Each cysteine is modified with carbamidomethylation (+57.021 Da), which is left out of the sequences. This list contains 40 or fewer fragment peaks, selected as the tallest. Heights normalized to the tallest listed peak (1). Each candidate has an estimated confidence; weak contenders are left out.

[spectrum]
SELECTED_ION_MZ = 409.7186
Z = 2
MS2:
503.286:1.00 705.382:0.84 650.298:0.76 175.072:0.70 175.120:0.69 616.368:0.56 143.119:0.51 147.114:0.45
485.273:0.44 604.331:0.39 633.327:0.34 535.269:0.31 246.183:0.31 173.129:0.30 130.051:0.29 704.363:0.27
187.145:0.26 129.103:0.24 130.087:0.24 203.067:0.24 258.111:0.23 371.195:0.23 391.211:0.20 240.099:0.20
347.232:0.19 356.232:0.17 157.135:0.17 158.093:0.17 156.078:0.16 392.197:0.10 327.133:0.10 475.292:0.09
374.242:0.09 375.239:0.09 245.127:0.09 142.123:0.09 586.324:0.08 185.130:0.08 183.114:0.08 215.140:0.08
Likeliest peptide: DSIEQVK (confidence 0.99)
Formula: C34H59N9O14 | Monoisotopic mass: 817.4181 Da | Mass error: +5.5 ppm | Precursor neutral mass: 817.423 Da
Ion assignments: 129.10 y1-H2O; 130.09 y1-NH3; 147.11 y1; 175.07 a2; 203.07 b2; 246.18 y2; 356.23 y3-H2O; 371.20 internal-IEQ; 374.24 y3; 485.27 y4-H2O; 503.29 y4; 616.37 y5

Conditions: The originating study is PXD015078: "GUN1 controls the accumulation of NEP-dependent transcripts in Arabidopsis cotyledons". The analysed material came from Arabidopsis thaliana. The sample: strain: Col-0; genotype: wild type; material: seedlings (cotyledons); treatment: lincomycin; time: 6 days after sowing; extract: soluble protein fraction. The digestion used trypsin. Which instrument? Q Exactive.